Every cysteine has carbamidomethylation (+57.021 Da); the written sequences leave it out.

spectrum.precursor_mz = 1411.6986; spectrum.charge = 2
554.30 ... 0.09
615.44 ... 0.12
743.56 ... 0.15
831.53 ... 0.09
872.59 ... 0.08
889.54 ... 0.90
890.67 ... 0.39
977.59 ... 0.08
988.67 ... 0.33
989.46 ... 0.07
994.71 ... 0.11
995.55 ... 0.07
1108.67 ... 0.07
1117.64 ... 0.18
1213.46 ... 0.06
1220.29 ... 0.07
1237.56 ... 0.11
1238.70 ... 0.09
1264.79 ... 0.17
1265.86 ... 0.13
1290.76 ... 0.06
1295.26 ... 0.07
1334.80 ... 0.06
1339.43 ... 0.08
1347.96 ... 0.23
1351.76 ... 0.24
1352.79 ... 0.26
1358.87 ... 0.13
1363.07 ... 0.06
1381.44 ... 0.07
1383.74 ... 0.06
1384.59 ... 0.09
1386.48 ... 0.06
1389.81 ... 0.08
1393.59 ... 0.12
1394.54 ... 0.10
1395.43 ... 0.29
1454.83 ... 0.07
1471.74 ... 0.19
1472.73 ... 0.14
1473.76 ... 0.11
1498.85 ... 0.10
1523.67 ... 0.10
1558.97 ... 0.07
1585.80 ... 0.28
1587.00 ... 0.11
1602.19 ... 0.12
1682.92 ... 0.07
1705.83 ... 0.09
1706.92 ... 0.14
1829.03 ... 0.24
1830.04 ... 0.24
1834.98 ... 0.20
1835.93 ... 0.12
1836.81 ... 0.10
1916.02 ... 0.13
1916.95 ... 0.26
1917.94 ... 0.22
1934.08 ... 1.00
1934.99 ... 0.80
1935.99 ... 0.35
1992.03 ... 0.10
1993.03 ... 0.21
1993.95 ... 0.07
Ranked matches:
1) KNTLNPYYNESFSFEVPFEQIQK (fairly confident)
Modified residues: none | Formula: C131H188N30O40 | Calculated mass: 2821.3599 Da | Backbone bonds with an ion: 12 of 22 | From protein: Synaptotagmin-1 (Syt1, P46096) | Position in protein: 332-354 | Taxon: Mus musculus | Residues the ladder does not order: T3-Y7, P17-K23
Ions assigned:
* 889.54 = y7
* 988.67 = y8
* 1117.64 = y9
* 1264.79 = y10
* 1351.76 = y11
* 1498.85 = y12
* 1585.80 = y13
* 1829.03 = y15
* 1992.03 = y16
* 1290.76 = y21++
* 1347.96 = y22++
* 831.53 = b7
* 994.71 = b8
* 1108.67 = b9
* 1237.56 = b10
* 1471.74 = b12
* 1558.97 = b13
* 1705.83 = b14
* 1834.98 = b15
* 1934.08 = b16
* 872.59 = y7-NH3
* 1334.80 = y11-NH3
* 554.30 = b5-NH3
* 977.59 = b8-NH3
* 1454.83 = b12-NH3
* 1916.02 = b16-H2O
* 1916.95 = b16-NH3
* 890.67 = y7 13C
* 995.55 = b8 13C
* 1238.70 = b10 13C
* 1265.86 = y10 13C
* 1472.73 = b12 13C
* 1830.04 = y15 13C
* 1835.93 = b15 13C
* 1917.94 = b16-NH3 13C
* 1934.99 = b16 13C

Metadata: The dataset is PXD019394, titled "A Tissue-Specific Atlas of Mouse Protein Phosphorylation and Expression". Derived from Mus musculus. Experimental condition: run type: fraction series; material: brain; extract: whole proteome, in-gel tryptic digest; fraction: 7. The proteins underwent trypsin digestion. Run on LTQ Orbitrap, fragmented with CID. Expect fragment mass errors of up to 0.5 m/z.